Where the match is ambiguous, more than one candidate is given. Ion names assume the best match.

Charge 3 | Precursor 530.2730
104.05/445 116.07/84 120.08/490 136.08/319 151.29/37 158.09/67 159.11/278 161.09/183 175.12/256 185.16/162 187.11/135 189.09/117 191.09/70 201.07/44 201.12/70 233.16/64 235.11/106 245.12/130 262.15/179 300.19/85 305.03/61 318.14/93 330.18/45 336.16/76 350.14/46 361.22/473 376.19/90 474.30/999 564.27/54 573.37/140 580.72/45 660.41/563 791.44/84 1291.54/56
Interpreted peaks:
- 175.12: y1
- 262.15: y2
- 361.22: y3
- 474.30: y4
- 573.37: y5
- 660.41: y6
- 791.44: y7
- 189.09: b2
- 336.16: b3
- 564.27: b5
- 158.09: y1-NH3
- 245.12: y2-NH3
- 318.14: b3-H2O
- 161.09: a2
- 159.11: internal SV-CO
- 187.11: internal SV
- 235.11: internal SF
- 300.19: internal SVI
- 376.19: internal FLD
- 104.05: M immonium
- 120.08: F immonium
- 136.08: Y immonium
Possible identities: {"TSFLDYAMSVIVSR": "very strong"}
Error: +0.3 ppm
Share of listed intensity explained: 87%
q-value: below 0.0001
Protein: DNA gyrase subunit A (gyrA, P05653)
Position in protein: 20-33
Residues whose order the peaks leave open: T1-S2, L4-D5, Y6-A7

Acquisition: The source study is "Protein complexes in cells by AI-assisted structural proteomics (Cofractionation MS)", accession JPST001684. Organism(s): Bacillus subtilis subsp. subtilis str. 168. Experimental condition: strain: 168. The protease used was trypsin. Measured on Q Exactive.